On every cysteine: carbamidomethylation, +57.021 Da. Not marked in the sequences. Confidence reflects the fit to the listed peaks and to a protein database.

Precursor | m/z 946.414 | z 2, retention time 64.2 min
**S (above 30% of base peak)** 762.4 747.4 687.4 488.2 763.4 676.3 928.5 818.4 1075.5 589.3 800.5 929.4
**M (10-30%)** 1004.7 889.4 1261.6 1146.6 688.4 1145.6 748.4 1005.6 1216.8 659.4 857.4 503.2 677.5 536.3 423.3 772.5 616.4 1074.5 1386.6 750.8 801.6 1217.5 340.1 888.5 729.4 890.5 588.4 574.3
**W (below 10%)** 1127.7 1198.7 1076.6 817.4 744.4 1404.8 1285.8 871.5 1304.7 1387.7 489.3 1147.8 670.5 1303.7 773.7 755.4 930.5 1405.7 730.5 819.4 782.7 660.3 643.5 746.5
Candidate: LCDLEDAADAAASTPESR
Probability: 99%
Lower-ranked matches: nothing close
Modified residues: only the fixed ones
Formula: C75H122N22O33S
Theoretical neutral mass: 1890.8265 Da
Matched intensity: 47%
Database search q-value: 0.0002
Source protein: Hydroxymethylglutaryl-CoA synthase (mvaS, Q1D4I1)
Residues: 266-283
Protein's organism: Myxococcus xanthus
Residues whose order the peaks leave open: L1-E5, P15-R18
Annotation: 488.2 -> y4; 489.3 -> y4 13C; 503.2 -> y10++; 589.3 -> y5; 659.4 -> y6-NH3; 660.3 -> y6-NH3 13C; 676.3 -> y6; 677.5 -> y6 13C; 729.4 -> y7-H2O; 730.5 -> y7-H2O 13C; 746.5 -> b6; 747.4 -> y7; 748.4 -> y7 13C; 817.4 -> b7; 818.4 -> y8; 819.4 -> y8 13C; 871.5 -> y9-H2O; 888.5 -> b8; 889.4 -> y9; 890.5 -> y9 13C; 1074.5 -> b10; 1075.5 -> y11; 1076.6 -> y11 13C; 1145.6 -> b11; 1146.6 -> y12; 1147.8 -> y12 13C; 1261.6 -> y13; 1303.7 -> b13; 1386.6 -> b14-H2O; 1387.7 -> b14-H2O 13C

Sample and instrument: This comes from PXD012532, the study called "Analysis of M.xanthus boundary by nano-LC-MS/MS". The sample is from Myxococcus xanthus DK 1622. The protease here was trypsin. Recorded with CID fragmentation (instrument: LTQ Orbitrap Velos). Fragments were measured at unit resolution, so match them within 0.5 m/z.